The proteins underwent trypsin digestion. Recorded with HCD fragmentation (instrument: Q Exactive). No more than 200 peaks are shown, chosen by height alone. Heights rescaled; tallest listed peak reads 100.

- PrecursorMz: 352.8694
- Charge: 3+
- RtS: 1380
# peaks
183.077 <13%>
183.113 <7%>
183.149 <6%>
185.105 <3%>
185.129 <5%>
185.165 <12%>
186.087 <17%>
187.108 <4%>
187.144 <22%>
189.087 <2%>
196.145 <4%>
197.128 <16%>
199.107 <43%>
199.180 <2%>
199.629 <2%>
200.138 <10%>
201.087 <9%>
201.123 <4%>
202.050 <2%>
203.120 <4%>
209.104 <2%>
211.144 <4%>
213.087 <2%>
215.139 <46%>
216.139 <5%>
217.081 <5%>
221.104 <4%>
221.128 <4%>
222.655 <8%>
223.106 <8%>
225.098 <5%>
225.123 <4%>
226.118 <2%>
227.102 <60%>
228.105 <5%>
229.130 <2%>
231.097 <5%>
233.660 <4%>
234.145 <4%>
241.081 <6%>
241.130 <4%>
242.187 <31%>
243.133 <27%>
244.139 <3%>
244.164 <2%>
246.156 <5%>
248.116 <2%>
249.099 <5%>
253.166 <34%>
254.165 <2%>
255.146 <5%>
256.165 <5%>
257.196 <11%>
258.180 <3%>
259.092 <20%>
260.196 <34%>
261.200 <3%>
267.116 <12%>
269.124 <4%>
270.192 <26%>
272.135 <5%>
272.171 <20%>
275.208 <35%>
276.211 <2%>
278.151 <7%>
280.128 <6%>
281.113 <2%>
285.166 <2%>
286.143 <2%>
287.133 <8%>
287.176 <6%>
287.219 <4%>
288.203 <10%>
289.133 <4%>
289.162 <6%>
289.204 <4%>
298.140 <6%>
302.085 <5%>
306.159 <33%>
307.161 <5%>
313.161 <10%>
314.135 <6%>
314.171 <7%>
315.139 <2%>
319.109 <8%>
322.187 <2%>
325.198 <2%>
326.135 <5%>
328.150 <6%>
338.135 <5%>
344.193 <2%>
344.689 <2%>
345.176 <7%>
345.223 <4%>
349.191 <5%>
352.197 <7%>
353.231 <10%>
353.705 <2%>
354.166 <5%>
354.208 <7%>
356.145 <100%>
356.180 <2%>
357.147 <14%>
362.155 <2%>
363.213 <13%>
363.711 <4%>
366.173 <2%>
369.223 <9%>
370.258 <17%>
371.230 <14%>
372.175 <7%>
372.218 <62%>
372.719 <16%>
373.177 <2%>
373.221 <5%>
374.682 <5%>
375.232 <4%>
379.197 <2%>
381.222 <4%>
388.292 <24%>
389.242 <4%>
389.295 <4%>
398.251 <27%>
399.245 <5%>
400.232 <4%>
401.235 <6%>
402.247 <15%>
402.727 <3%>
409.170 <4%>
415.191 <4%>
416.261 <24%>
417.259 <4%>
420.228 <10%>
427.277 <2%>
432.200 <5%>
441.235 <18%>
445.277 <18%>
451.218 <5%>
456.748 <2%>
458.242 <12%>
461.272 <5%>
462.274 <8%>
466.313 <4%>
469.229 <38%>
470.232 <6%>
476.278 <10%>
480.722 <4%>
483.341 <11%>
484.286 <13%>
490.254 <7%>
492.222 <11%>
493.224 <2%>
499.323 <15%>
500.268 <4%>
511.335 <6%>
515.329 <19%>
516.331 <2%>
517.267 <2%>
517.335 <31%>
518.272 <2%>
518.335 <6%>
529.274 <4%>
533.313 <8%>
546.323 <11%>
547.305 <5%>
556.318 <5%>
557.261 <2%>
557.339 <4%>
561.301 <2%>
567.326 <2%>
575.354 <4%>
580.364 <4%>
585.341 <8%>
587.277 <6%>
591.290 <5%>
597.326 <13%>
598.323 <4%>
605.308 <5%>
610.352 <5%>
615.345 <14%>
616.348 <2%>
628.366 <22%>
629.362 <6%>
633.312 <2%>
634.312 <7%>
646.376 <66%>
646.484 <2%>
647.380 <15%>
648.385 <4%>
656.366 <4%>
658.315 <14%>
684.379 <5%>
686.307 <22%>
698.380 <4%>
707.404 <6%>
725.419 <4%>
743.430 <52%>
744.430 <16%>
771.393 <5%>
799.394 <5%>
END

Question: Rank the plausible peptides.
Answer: IEAPEELKK (prob. 99%)

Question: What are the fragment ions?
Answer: 215.139 is a2, 225.123 is b2-18, 243.133 is b2, 244.139 is b2 iso1, 257.196 is y2-18, 258.180 is y2-17, 275.208 is y2, 276.211 is y2 iso1, 280.128 is EAP-18 internal, 298.140 is EAP internal, 314.171 is b3, 338.135 is PEE-18 internal, 354.166 is EEL-18 internal, 356.145 is PEE internal, 357.147 is PEE internal iso1, 363.213 is y6-18^2+, 371.230 is ELK internal, 372.175 is EEL internal, 372.218 is y6^2+, 372.719 is y6^2+ iso1, 373.177 is EEL internal iso1, 373.221 is y6^2+ iso2, 388.292 is y3, 389.295 is y3 iso1, 469.229 is PEEL internal, 470.232 is PEEL internal iso1, 499.323 is y4-18, 500.268 is EELK internal, 517.335 is y4, 518.335 is y4 iso1, 597.326 is PEELK internal, 598.323 is PEELK internal iso1, 628.366 is y5-18, 646.376 is y5, 647.380 is y5 iso1, 648.385 is y5 iso2, 725.419 is y6-18, 743.430 is y6, 744.430 is y6 iso1

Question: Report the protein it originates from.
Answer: Dynein heavy chain (LMXM_13_1650, E9API9), residues 72 to 80.